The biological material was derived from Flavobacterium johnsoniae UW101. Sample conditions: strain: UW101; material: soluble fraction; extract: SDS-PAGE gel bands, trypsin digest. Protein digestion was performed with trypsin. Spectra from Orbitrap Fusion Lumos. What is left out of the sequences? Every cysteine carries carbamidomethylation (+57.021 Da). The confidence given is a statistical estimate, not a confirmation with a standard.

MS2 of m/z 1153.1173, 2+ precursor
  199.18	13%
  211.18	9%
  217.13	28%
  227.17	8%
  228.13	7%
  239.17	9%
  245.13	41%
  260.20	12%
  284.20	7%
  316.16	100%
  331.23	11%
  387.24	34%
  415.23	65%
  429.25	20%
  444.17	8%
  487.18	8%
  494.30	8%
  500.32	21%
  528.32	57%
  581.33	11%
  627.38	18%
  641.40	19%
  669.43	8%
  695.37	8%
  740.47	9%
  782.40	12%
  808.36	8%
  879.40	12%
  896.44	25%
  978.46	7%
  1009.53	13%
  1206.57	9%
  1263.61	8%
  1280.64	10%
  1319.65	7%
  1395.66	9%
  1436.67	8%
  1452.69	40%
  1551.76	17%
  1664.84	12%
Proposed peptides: {"LIPFAVLVGDQE[+14.0157]INSNSYALK": "90%"}
Molecular formula: C106H169N25O32
Explained intensity: 70%
Bonds covered: 14 of 20
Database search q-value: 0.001
Source protein: Histidine--tRNA ligase (hisS, A5F9R5)
Position in protein: 434-454
Protein's organism: Flavobacterium johnsoniae
Measured neutral mass: 2304.220 Da
Peak assignments:
| m/z | ion |
|---|---|
| 199.18 | a2 |
| 227.17 | b2 |
| 260.20 | y2 |
| 284.20 | internal-AVL |
| 316.16 | internal-PFA |
| 331.23 | y3 |
| 415.23 | internal-PFAV |
| 429.25 | internal-IPFA |
| 444.17 | internal-GDQE[+14.0157] |
| 494.30 | y4 |
| 528.32 | internal-PFAVL |
| 581.33 | y5 |
| 627.38 | internal-PFAVLV |
| 641.40 | b6 |
| 695.37 | y6 |
| 782.40 | y7 |
| 896.44 | y8 |
| 1009.53 | y9 |
| 1263.61 | y11-NH3 |
| 1280.64 | y11 |
| 1395.66 | y12 |
| 1452.69 | y13 |
| 1551.76 | y14 |
| 1664.84 | y15 |